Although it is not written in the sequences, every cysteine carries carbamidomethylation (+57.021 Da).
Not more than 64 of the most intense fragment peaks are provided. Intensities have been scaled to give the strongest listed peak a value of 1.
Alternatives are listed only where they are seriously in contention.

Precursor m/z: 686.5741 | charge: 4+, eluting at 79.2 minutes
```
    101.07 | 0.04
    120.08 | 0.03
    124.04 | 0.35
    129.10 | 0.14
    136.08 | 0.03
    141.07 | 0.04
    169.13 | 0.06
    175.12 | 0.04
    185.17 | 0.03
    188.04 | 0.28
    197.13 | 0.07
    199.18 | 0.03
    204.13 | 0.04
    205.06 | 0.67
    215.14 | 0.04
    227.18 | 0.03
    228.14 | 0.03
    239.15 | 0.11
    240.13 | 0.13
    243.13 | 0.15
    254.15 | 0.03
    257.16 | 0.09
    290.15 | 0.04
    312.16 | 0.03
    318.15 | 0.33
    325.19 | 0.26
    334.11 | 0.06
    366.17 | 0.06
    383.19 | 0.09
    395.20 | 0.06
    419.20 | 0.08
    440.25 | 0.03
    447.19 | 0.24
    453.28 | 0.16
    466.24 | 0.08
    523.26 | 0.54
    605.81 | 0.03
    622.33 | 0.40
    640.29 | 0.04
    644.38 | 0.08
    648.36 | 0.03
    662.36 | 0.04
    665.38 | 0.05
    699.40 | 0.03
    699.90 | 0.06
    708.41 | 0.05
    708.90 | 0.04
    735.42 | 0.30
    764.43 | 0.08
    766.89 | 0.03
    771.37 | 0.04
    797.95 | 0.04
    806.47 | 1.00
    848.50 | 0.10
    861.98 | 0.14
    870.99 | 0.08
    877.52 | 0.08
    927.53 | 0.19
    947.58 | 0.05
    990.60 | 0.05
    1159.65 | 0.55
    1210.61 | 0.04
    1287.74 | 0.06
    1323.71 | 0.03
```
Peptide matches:
1. NKDCFICCILSHGDKGVVYGTDGK: tentative
Fragment ions:
129.10: y1-H2O
640.29: y6
204.13: y2
136.08: imm(Y)
766.89: y15(2+)
120.08: imm(F)

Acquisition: The sample is from Mus musculus. Sample details: genotype: wild type; health: healthy. Protease: trypsin. Data were collected with HCD fragmentation on Q Exactive HF-X.